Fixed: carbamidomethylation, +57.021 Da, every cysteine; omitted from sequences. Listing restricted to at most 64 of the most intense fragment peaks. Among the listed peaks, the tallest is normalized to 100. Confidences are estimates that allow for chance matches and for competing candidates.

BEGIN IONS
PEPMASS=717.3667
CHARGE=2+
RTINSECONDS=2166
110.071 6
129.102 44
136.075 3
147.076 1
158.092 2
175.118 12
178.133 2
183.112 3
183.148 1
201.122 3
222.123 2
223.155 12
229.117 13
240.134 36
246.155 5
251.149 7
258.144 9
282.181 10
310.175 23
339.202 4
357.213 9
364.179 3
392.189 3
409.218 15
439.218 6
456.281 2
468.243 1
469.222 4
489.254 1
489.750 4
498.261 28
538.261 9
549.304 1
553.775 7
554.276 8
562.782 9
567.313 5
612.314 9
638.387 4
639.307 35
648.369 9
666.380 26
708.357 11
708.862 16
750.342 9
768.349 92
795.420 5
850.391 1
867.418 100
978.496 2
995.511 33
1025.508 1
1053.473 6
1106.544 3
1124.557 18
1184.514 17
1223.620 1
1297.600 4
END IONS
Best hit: (-17.03)-QVVEKVETEYAR
ID confidence: confident, 99%
Modified residues: cyclisation to pyroglutamate on the N-terminus
Molecular formula: C63H100N16O22
Precursor mass error: -0.7 ppm
Explained intensity: 84%
Peak labels:
y1: 175.118
y2: 246.155
y3: 409.218
y4: 538.261
y5: 639.307
y6: 768.349
y7: 867.418
y8: 995.511
y8²⁺: 498.261
y9: 1124.557
y9²⁺: 562.782
y10: 1223.620
y10²⁺: 612.314
b3: 310.175
b4: 439.218
b5: 567.313
b6: 666.380
b7: 795.420
b9: 1025.508
y1-NH3: 158.092
y3-NH3: 392.189
y6-H2O: 750.342
y7-NH3: 850.391
y8-H2O²⁺: 489.254
y8-NH3²⁺: 489.750
y9-H2O: 1106.544
y9-H2O²⁺: 553.775
b5-H2O: 549.304
b6-H2O: 648.369
a2: 183.112
a3: 282.181
a6: 638.387
prec-H2O²⁺: 708.357
internal VE-CO: 201.122
internal VE: 229.117
internal EK-H2O: 240.134
internal EK: 258.144
internal VEK-H2O: 339.202
internal VEK: 357.213
internal VVEK: 456.281
immonium Y: 136.075
y9-H2O²⁺ isotope: 554.276
prec-H2O²⁺ isotope: 708.862

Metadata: The specimen is from Homo sapiens. enzyme=trypsin. The experiment used HCD for fragmentation.